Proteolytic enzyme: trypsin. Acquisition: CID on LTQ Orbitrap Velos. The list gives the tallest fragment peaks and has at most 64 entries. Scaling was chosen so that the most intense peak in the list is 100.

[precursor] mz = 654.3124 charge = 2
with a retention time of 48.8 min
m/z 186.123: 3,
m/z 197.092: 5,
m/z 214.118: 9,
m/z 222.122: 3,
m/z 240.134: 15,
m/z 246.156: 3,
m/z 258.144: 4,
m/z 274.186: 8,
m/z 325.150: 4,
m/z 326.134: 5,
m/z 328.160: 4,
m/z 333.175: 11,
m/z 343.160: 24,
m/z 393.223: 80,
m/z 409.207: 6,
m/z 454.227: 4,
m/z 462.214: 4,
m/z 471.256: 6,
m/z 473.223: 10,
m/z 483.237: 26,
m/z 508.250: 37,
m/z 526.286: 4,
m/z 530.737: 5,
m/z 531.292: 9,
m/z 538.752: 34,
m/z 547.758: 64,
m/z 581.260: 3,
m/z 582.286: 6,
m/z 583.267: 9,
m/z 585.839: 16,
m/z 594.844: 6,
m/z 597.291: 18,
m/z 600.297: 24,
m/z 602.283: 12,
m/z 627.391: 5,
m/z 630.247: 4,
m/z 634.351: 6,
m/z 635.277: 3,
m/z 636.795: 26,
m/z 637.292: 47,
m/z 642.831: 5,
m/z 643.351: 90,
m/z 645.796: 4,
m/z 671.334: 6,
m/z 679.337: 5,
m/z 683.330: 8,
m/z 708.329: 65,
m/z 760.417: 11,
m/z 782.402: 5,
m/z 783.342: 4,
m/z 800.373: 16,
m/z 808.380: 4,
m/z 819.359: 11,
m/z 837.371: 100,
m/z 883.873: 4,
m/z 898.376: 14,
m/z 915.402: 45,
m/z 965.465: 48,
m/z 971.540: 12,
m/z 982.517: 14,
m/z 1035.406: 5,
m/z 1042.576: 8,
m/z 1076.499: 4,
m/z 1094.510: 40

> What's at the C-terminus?
That is arginine (R).

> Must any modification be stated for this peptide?
No reportable modification.

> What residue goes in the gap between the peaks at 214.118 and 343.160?
The difference is 129.042, which corresponds to glutamate (E), residue mass 129.043.

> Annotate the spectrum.
837.371 y7, 393.223 y3, 708.329 y6, 547.758 y9^2, 965.465 y8, 637.292 y5, 915.402 b8, 1094.510 y9, 508.250 y4, 538.752 y9-H2O^2, 483.237 y8^2, 343.160 b3, 600.297 b5, 597.291 y10^2, 800.373 b7, 240.134 int. EK-H2O, 898.376 b8-NH3, 819.359 y7-H2O, 214.118 b2, 583.267 b5-NH3, 471.256 b4, 671.334 b6, 582.286 b5-H2O, 197.092 b2-NH3, 326.134 b3-NH3, 454.227 b4-NH3, 645.796 parent-NH3^2, 783.342 b7-NH3, 1076.499 y9-H2O, 258.144 int. EK, 325.150 b3-H2O, 186.123 a2, 246.156 y2

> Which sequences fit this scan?
NVEKEAEDFAR, 0.99

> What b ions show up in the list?
b2, b3, b4, b5, b6, b7 and b8.